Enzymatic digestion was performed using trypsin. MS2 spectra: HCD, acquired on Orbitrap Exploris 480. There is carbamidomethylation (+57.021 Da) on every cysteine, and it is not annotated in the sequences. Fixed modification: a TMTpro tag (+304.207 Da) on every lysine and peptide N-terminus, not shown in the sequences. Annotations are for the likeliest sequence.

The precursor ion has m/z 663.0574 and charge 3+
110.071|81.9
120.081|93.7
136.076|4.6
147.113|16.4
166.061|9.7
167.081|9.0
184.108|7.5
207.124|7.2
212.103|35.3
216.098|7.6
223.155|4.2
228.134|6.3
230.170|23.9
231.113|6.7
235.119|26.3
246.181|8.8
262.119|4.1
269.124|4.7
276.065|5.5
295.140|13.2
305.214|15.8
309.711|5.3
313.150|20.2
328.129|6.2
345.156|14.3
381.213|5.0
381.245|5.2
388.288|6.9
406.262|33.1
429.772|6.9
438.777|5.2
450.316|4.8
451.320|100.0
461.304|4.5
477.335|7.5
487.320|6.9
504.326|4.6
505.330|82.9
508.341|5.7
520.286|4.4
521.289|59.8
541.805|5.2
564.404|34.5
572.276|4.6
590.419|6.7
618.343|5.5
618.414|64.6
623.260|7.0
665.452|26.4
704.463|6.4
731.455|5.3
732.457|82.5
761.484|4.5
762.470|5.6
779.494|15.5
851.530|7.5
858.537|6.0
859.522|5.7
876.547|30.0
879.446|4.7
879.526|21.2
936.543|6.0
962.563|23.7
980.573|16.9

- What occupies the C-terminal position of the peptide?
  That is lysine (K).

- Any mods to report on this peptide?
  None to report.

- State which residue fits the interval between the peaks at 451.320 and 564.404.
  The match is leucine or isoleucine (L/I): gap 113.084, residue mass 113.084.

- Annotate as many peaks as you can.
  120.081 is imm. F | 184.108 is internal PN-CO | 212.103 is internal PN | 216.098 is internal NT | 228.134 is internal IN | 262.119 is internal NF | 295.140 is internal PNT-H2O | 305.214 is cleaved tag | 313.150 is internal PNT | 381.245 is y4-H2O^2+ | 406.262 is b1 | 429.772 is y5-H2O^2+ | 438.777 is y5^2+ | 451.320 is y1 | 477.335 is a2 | 487.320 is b2-H2O | 505.330 is b2 | 564.404 is y2 | 590.419 is a3 | 618.414 is b3 | 665.452 is y3 | 704.463 is a4 | 732.457 is b4 | 761.484 is y4-H2O | 762.470 is y4-NH3 | 779.494 is y4 | 851.530 is a5 | 858.537 is y5-H2O | 859.522 is y5-NH3 | 876.547 is y5 | 879.526 is b5 | 962.563 is b6-H2O | 980.573 is b6

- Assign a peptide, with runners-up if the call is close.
    TVINFTMPNTIK (0.99)

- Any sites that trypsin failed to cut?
  None.